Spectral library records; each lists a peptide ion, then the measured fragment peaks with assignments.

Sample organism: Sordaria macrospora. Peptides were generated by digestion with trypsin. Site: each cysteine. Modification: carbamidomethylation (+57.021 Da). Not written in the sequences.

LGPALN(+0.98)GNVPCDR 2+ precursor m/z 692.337
* 115.086 0.033
* 115.460 0.011
* 124.644 0.012
* 126.457 0.018
* 126.476 0.020
* 126.490 0.018
* 127.086 0.026 = internal GP-CO
* 141.102 0.122 = internal PA-CO
* 155.081 0.083 = internal GP
* 163.071 0.011
* 164.053 0.011
* 169.097 0.251 = internal PA
* 175.118 0.200 = y1
* 186.124 0.041
* 198.123 0.028
* 198.423 0.046
* 224.280 0.014
* 226.118 0.199 = internal GPA
* 239.174 0.017
* 261.919 0.013
* 268.165 0.139 = b3
* 282.180 0.069 = internal PAL
* 290.144 0.017 = y2
* 294.180 0.065
* 311.207 0.224 = a4
* 315.661 0.014
* 322.715 0.015
* 339.201 0.229 = b4
* 341.142 0.020
* 397.208 0.172 = internal PALN(+0.98)
* 407.263 0.061
* 424.292 0.132 = a5
* 436.216 0.023
* 450.181 0.019 = y3
* 452.285 0.054 = b5
* 454.227 0.088 = internal PALN(+0.98)G
* 530.201 0.118 = y4-NH3
* 539.320 0.019 = a6
* 547.228 0.939 = y4
* 549.302 0.025 = b6-H2O
* 551.246 0.034
* 567.306 0.023 = b6
* 607.282 0.060 = y11^2
* 639.350 0.024
* 646.295 0.186 = y5
* 667.335 0.037
* 707.337 0.039
* 760.334 0.121 = y6
* 817.362 0.729 = y7
* 820.416 0.018 = b9-NH3
* 837.431 0.026
* 932.387 1.000 = y8
* 1045.470 0.480 = y9
* 1116.503 0.244 = y10
Confidence: confident, 99%